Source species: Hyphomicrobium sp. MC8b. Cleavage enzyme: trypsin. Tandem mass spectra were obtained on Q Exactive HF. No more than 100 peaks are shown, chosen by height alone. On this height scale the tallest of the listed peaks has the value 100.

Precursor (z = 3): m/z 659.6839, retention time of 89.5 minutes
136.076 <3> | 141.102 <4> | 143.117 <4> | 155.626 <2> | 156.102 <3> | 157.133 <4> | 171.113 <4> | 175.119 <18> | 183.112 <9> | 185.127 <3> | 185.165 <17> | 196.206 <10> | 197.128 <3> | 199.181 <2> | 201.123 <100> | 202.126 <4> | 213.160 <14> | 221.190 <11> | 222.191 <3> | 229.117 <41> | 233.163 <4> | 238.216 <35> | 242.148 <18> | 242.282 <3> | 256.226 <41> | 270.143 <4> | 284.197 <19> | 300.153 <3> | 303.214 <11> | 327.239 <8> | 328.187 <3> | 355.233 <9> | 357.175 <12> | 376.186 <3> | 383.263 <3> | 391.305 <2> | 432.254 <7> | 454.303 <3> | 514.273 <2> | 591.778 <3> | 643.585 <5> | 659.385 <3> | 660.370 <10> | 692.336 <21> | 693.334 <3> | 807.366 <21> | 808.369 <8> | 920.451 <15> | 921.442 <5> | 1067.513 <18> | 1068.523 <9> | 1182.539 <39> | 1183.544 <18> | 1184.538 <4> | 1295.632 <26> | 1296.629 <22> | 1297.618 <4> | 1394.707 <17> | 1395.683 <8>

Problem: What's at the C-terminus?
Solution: R (arginine).

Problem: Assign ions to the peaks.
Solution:
y1 +R: 175.119
y2 +K: 303.214
y3 +E: 432.254
y5 +ME: 692.336
y6 +D: 807.366
y7 +I: 920.451
y8 +F: 1067.513
y9 +D: 1182.539
y9²⁺: 591.778
y10 +I: 1295.632
y11 +V: 1394.707
b2 +DL: 229.117
b3 +A: 300.153
b4 +G: 357.175
a2: 201.123
internal GL-CO: 143.117
internal LA-CO: 157.133
internal GL: 171.113
internal LA: 185.127
internal IV-CO: 185.165
internal IV: 213.160
internal LAG: 242.148
internal GLI: 284.197
internal VID: 328.187
internal LAGL: 355.233
internal IDF: 376.186
internal GLIV: 383.263
a2 M+1: 202.126
y5 M+1: 693.334
y6 M+1: 808.369
y8 M+1: 1068.523
y9 M+1: 1183.544
y9 M+2: 1184.538
y10 M+1: 1296.629

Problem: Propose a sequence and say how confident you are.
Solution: DLAGLIVIDFIDMEEKR
ID confidence: firm

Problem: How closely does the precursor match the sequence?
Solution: The theoretical value, m/z 659.6836, yields a relative error of +0.5 ppm.

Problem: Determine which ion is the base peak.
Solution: The annotation at m/z 201.123 is a2, which stands for the first 2 residues (DL), charge 1+, minus CO.

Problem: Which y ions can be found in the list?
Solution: y1, y2, y3, y5, y6, y7, y8, y9, y10 and y11.